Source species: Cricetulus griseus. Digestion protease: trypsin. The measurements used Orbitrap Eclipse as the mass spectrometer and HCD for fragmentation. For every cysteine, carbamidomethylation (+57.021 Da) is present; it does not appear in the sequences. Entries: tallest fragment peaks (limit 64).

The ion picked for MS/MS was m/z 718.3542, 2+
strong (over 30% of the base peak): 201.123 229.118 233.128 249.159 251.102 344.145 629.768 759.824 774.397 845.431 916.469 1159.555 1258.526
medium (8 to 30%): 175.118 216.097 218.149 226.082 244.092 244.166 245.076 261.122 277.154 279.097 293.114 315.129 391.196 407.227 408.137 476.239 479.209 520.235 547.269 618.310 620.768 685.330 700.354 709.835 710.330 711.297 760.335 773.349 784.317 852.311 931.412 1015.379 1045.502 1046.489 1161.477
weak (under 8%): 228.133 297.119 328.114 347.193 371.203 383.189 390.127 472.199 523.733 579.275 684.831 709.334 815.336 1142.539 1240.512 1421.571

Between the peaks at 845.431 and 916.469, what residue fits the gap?
The step is 71.038; alanine (A) has residue mass 71.037 and matches it.

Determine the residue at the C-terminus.
Lysine, i.e. K.

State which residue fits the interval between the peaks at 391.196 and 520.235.
The gap is 129.039, which matches glutamate (E), residue mass 129.043.

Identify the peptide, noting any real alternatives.
YLNEAAGVAAEEAK (secure, 99%)

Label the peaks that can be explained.
201.12: y(2)-NH3
218.15: y(2)
228.13: AGV internal
249.16: a(2)
277.15: b(2)
297.12: NEA-H2O internal
315.13: NEA internal
347.19: y(3)
391.20: b(3)
476.24: y(4)
520.24: b(4)
547.27: y(5)
618.31: y(6)
700.35: y(7)-NH3
709.84: p-NH3++
774.40: y(8)
845.43: y(9)
916.47: y(10)
1045.50: y(11)
1142.54: y(12)-NH3
1159.56: y(12)
Further peaks fit a co-eluting peptide: VEDYEPYPDDGTGHGDYPK (3+, m/z 718.63): b(2) 229.12, y(2) 244.17, b(3) 344.15, y(3) 407.23, y(5) 579.28, y(11) 1161.48, y(12) 1258.53